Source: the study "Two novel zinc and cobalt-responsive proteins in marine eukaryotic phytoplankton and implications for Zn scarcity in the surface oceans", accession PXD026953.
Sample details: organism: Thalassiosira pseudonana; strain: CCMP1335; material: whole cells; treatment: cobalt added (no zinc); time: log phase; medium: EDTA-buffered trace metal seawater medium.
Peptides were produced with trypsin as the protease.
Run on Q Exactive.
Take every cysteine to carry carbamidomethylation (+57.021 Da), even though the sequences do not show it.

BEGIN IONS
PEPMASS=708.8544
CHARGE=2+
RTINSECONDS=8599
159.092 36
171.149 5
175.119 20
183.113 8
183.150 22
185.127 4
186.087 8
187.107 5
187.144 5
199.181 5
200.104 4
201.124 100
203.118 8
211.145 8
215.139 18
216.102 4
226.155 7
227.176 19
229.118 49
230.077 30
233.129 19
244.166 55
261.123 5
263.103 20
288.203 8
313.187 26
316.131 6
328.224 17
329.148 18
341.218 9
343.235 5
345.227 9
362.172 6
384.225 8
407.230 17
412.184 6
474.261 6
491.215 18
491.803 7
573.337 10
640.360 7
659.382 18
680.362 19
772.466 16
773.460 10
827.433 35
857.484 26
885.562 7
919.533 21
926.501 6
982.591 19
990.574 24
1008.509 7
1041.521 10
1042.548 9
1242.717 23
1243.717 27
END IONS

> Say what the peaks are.
y2 at 244.17, y3 at 407.23, y6 at 680.36, y7 at 827.43, y8 at 926.50, y9 at 1041.52, b2 at 229.12, b4 at 491.22, y2-18 at 226.16, a2 at 201.12, int FDV at 362.17

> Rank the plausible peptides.
DLFDVFSSVYPK
Estimated confidence: 0.99
Not ruled out: none close

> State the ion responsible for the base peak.
m/z 201.124 is identified as a2, representing the first 2 residues (DL), charge 1+, minus CO.

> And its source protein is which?
DHHA2 domain-containing protein (THAPSDRAFT_24568, B8CAU4, Thalassiosira pseudonana), residues 636 to 647.